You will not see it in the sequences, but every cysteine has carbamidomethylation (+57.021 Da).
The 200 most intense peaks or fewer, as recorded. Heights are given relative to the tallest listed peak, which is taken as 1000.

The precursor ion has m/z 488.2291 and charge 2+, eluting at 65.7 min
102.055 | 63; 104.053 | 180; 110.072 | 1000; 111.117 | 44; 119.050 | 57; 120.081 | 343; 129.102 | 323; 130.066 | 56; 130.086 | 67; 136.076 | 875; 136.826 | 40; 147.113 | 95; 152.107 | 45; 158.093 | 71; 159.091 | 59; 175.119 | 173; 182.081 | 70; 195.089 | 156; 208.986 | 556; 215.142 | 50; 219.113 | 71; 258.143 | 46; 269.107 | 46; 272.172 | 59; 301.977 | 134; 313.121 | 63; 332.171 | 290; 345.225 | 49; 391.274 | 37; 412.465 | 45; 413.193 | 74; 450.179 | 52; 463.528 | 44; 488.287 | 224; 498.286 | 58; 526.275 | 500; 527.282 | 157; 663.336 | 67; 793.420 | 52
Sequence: HGFAIHMY
ID confidence: 0.95
Monoisotopic mass: 974.4433 Da; Matched intensity: 62%; Backbone bonds with an ion: 5 of 7; Specificity: one end was not made by the enzyme; Residues the ladder does not order: H1-G2, F3-A4
Peaks accounted for: H immonium 110.072, Y immonium 136.076, b5+ 526.275, F immonium 120.081, b6++ 332.171, M immonium 104.053, b5+ M+1 527.282, b2+ 195.089, b4+ 413.193, internal-FA 219.113, y1+ 182.081, b6+ 663.336, y2+ 313.121, y3+ 450.179, internal-HM 269.107

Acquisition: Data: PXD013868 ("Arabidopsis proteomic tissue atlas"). In terms of species, the sample is from Arabidopsis thaliana. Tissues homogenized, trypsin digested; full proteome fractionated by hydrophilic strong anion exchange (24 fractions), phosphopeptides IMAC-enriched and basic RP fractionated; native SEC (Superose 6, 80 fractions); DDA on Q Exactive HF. Conditions of this sample: strain: Columbia-0; genotype: wild type. Enzyme used for proteolysis: trypsin. The spectra come from Q Exactive HF, and fragmentation was by HCD.